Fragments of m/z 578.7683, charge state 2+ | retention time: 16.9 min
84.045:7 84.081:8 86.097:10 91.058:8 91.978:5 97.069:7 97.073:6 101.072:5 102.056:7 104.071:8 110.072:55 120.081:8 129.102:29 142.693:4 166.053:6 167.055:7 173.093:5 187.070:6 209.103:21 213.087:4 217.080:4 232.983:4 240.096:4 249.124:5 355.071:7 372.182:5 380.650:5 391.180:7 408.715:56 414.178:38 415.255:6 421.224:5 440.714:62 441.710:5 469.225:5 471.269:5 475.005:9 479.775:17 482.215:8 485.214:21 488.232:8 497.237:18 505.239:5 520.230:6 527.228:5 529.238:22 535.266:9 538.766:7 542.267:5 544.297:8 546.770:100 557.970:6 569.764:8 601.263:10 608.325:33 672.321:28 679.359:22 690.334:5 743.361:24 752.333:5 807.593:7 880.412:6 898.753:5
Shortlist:
1. FEHAHNM(ox)RV (very high, 99%)
Precursor error: -2.0 ppm | Cleavages seen: 7 of 8 | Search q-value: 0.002 | From protein: Elongation factor 2 (EEF2, P13639) | Position in protein: 488-496 | Organism: Homo sapiens | Measured neutral mass: 1155.522 Da | Order taken from the database: M7-R8
What each peak is: imm E-H2O (84.045), imm E (102.056), imm H (110.072), imm F (120.081), a2 (249.124), y6 2+ (372.182), y7-CH4SO 2+ (408.715), b3 (414.178), y3 (421.224), y7 2+ (440.714), y4-CH4SO (471.269), b4 (485.214), y8 2+ (505.239), b8 2+ (520.230), y4 (535.266), precursor-CH4SO 2+ (546.770), precursor-H2O 2+ (569.764), y5-CH4SO (608.325), y5 (672.321), y6-CH4SO (679.359), y6 (743.361), y7 (880.412)

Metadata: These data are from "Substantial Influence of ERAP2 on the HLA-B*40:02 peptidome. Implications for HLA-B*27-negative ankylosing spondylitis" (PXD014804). The sample was sourced from Homo sapiens. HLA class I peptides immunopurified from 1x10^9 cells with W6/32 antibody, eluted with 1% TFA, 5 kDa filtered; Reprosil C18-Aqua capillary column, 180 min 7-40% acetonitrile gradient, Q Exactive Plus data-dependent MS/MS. Experimental condition: strain: HMy2.C1R transfected with HLA-B*40:02; material: B lymphoblastoid cells; extract: HLA class I-bound peptides (W6/32 immunoaffinity, acid elution). The peptides went into the measurement without being digested by a protease. Precursors were fragmented using HCD.